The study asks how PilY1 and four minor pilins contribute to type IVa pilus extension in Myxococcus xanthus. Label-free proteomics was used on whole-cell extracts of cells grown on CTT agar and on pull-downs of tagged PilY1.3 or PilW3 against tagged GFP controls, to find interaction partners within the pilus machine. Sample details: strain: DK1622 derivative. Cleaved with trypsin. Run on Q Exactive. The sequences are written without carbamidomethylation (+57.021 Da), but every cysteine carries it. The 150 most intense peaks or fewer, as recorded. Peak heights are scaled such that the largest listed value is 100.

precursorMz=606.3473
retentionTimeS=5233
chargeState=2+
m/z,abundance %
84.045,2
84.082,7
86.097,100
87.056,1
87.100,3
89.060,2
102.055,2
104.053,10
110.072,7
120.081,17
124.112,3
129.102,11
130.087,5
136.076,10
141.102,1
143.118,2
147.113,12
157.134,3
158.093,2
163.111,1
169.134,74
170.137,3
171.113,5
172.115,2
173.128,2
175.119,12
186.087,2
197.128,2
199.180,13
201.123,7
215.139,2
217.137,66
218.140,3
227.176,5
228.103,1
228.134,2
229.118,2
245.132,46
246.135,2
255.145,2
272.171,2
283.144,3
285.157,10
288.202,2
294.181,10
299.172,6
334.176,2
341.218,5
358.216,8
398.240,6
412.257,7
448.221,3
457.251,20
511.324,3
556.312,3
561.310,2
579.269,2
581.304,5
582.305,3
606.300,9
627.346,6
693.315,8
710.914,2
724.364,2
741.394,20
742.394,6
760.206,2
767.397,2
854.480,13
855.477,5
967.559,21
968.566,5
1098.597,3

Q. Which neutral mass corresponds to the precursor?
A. The m/z less the proton mass (1.00728), all multiplied by 2, is 1210.680 Da.

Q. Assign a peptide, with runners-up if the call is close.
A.
- LMLINAVYFK 99%

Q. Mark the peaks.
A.
147.113 y1+
294.181 y2+
556.312 y4+
627.346 y5+
741.394 y6+
854.480 y7+
967.559 y8+
1098.597 y9+
245.132 b2+
358.216 b3+
129.102 y1-H2O+
130.087 y1-NH3+
724.364 y6-NH3+
217.137 a2+
143.118 internal-AV-CO
158.093 internal-NA-CO
171.113 internal-AV
186.087 internal-NA
199.180 internal-LI-CO
227.176 internal-LI
228.134 internal-IN
285.157 internal-NAV
299.172 internal-INA
334.176 internal-AVY
341.218 internal-LIN
398.240 internal-INAV
412.257 internal-LINA
448.221 internal-NAVY
84.082 imm. K-NH3
86.097 imm. L/I
87.056 imm. N
104.053 imm. M
120.081 imm. F
136.076 imm. Y
87.100 imm. L/I M+1
218.140 a2+ M+1
246.135 b2+ M+1
742.394 y6+ M+1
855.477 y7+ M+1
968.566 y8+ M+1

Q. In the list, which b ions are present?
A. b2 and b3.